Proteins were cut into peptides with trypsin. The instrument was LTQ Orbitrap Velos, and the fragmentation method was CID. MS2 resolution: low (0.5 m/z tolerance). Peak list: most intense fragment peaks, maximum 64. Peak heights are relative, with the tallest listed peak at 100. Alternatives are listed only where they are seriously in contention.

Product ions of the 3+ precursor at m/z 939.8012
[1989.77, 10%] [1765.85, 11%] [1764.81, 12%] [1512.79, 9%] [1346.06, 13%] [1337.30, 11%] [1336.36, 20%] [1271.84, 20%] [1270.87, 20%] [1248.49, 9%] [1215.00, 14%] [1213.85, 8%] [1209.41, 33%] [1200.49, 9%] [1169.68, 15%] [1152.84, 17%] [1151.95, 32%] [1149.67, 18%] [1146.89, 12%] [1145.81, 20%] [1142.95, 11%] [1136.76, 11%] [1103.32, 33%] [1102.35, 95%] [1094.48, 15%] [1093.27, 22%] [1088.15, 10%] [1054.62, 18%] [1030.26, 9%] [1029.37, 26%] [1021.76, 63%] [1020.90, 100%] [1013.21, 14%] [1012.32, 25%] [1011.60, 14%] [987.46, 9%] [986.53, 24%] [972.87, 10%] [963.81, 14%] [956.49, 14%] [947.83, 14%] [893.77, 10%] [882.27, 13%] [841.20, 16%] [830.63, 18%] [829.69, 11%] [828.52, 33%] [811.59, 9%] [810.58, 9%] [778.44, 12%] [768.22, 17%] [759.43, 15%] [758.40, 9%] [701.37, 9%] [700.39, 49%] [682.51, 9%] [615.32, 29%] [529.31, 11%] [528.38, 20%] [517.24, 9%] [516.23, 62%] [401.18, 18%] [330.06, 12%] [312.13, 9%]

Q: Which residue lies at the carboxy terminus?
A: Residue: lysine (K).

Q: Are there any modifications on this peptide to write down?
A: Yes, it has cyclised carbamidomethylation on C1.

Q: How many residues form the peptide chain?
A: The peptide has 24 residues.

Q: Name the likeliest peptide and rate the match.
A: C[Pyro-carbamidomethyl]SVADVYPFDRLEIDLLKGDHLMK (very likely)

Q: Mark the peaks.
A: 528.38 (y4) | 700.39 (y6) | 828.52 (y7) | 1054.62 (y9) | 1169.68 (y10) | 841.20 (y14++) | 1020.90 (y17++) | 1102.35 (y18++) | 1151.95 (y19++) | 1209.41 (y20++) | 330.06 (b3) | 401.18 (b4) | 516.23 (b5) | 615.32 (b6) | 778.44 (b7) | 882.27 (b15++) | 1088.15 (b19++) | 1145.81 (b20++) | 1270.87 (b22++) | 1336.36 (b23++) | 1011.60 (y17-H2O++) | 1093.27 (y18-H2O++) | 312.13 (b3-H2O) | 759.43 (b13-H2O++) | 986.53 (b17-H2O++) | 1136.76 (b20-H2O++) | 768.22 (y19+++ or b13++) | 517.24 (b5 13C) | 701.37 (y6 13C) | 829.69 (y7 13C)